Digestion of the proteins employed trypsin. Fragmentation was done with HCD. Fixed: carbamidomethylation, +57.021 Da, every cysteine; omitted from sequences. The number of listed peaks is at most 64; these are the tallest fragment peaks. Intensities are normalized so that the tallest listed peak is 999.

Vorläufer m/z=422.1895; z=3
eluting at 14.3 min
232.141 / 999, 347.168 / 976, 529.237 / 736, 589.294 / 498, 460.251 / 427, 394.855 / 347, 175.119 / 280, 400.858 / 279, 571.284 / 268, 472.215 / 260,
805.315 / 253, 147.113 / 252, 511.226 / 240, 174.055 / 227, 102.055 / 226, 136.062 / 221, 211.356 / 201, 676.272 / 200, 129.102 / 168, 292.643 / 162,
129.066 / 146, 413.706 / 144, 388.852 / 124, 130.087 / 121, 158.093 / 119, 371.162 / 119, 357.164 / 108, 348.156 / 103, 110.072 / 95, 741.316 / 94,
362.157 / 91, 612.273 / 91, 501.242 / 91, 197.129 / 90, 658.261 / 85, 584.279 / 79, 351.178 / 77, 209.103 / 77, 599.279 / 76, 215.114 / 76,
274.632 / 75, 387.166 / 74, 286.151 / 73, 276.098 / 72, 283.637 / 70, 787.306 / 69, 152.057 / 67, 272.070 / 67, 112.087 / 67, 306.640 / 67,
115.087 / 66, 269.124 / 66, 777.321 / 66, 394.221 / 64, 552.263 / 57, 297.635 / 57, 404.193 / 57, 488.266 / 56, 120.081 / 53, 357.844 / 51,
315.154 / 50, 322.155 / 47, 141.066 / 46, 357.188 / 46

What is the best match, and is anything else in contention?
ERAN[Deamidated]GM[Oxidation]ELDGR
Est. probability: 0.99

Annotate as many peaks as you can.
175.119 y1, 232.141 y2, 347.168 y3, 460.251 y4, 589.294 y5, 286.151 b2, 357.188 b3, 472.215 b4, 529.237 b5, 676.272 b6, 805.315 b7, 158.093 y1-NH3, 215.114 y2-NH3, 571.284 y5-H2O, 269.124 b2-NH3, 511.226 b5-H2O, 612.273 b6-CH4SO, 658.261 b6-H2O, 741.316 b7-CH4SO, 787.306 b7-H2O, 102.055 a1, 501.242 a5, 777.321 a7, 400.858 parent-CH4SO 3+, 112.087 imm(R-NH3)

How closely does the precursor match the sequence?
That is an error of -3.7 ppm, since the calculated m/z is 422.1911.

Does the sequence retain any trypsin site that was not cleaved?
Cleavage did not occur after R2; the total is 1.

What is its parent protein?
Transformer-2 protein homolog alpha (Tra2a, Q6PFR5), residues 176 to 186 (not unique: other genes encoding it, 1).

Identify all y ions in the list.
y1, y2, y3, y4 and y5.